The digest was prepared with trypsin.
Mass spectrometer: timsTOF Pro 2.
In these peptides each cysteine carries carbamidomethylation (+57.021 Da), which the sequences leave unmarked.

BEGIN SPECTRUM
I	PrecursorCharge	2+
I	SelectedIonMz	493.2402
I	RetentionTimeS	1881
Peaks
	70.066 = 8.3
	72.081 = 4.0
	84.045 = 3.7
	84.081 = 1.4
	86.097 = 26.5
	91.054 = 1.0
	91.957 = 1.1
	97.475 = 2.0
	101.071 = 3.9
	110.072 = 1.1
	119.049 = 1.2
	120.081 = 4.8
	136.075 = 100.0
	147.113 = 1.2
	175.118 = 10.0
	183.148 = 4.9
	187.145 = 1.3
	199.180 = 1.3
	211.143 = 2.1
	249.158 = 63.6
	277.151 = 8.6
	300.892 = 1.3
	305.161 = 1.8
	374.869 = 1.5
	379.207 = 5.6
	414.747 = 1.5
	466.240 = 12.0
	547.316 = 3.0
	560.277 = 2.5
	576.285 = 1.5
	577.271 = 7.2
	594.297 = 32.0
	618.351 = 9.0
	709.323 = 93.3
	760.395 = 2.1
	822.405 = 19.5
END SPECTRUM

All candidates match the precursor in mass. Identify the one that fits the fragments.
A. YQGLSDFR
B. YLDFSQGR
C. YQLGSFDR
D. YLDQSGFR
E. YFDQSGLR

D fits best. The counts of b and y ions that match are 2 for A, 5 for B, 2 for C, 7 for D and 2 for E.

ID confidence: almost certain, 99%
Interpreted peaks: 136.075 is immonium Y | 709.323 is y6+ | 249.158 is a2+ | 594.297 is y5+ | 86.097 is immonium L/I | 822.405 is y7+ | 466.240 is y4+ | 175.118 is y1+ | 277.151 is b2+ | 577.271 is y5-NH3+ | 379.207 is y3+ | 120.081 is immonium F | 101.071 is immonium Q | 84.045 is immonium Q-NH3 | 305.161 is y2-NH3+ | 576.285 is y5-H2O+